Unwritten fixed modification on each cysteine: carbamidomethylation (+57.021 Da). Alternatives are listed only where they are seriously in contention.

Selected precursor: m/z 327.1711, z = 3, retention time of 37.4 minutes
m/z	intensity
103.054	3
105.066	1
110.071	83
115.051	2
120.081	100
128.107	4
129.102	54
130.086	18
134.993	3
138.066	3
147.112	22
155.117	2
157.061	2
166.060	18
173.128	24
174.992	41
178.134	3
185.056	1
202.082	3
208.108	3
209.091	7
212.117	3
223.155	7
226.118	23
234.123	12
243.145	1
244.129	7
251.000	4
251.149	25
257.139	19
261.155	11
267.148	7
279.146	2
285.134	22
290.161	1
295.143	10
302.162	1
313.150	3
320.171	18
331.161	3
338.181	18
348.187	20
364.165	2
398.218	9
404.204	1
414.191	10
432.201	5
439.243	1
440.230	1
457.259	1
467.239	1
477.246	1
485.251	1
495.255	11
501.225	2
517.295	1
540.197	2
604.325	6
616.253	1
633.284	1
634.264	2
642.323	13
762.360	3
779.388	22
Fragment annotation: 110.071 immonium H; 120.081 immonium F; 129.102 y1-18; 130.086 y1-17; 147.112 y1; 173.128 a2; 202.082 SN internal; 223.155 IH-28 internal; 234.123 b4-18^2; 243.145 y2-18; 244.129 y2-17; 251.149 IH internal; 257.139 HF-28 internal; 261.155 y2; 267.148 FF-28 internal; 285.134 HF internal; 295.143 FF internal; 313.150 y5-17^2; 320.171 b3-18; 331.161 y3-17; 338.181 b3; 348.187 y3; 398.218 IHF internal; 432.201 HFF internal; 467.239 b4-18; 477.246 y4-18; 485.251 b4; 495.255 y4; 642.323 y5; 762.360 y6-17; 779.388 y6
Possible identities:
1) SIHFFSNK, 0.99
Elemental formula: C46H66N12O12; Error: -0.9 ppm; Cleavages seen: 6 of 7; From protein: Pyruvate, phosphate dikinase (HMPREF9195_01616, A0AA87NSD1); Measured neutral mass: 978.491 Da; Order taken from the database: S1-I2

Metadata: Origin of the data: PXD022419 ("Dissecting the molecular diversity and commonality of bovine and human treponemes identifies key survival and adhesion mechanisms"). The sample: material: cell pellet. Digestion: trypsin. The peptides were measured on Q Exactive.